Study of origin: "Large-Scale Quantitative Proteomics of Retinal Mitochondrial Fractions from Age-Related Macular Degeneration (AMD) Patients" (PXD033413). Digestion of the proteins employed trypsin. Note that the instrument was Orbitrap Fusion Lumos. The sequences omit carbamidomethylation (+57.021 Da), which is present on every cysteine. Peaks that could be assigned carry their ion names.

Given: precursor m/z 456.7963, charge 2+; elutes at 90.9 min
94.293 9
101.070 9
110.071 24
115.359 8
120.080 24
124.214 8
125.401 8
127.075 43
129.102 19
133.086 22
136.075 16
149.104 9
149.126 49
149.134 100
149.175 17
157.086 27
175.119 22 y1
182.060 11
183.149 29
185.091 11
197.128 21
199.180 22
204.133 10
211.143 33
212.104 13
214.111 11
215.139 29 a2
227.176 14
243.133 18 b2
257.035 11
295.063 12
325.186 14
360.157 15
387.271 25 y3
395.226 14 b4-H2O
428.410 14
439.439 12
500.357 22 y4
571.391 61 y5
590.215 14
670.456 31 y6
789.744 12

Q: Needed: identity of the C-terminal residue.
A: Arginine [R].

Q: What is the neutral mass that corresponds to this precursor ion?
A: 911.578 Da, obtained as 2 × (m/z − 1.00728).

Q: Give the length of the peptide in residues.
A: Peptide length = 8 residues.

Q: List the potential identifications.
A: ELVALLVR
Probability: 99%
Next best: none

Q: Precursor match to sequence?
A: Theory gives m/z 456.7975; the error is then -2.6 ppm.

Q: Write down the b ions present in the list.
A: b2.

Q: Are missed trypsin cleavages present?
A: No, none.

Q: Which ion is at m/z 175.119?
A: m/z 175.119 is assigned as y1, that is, the last residue (R), charge 1+.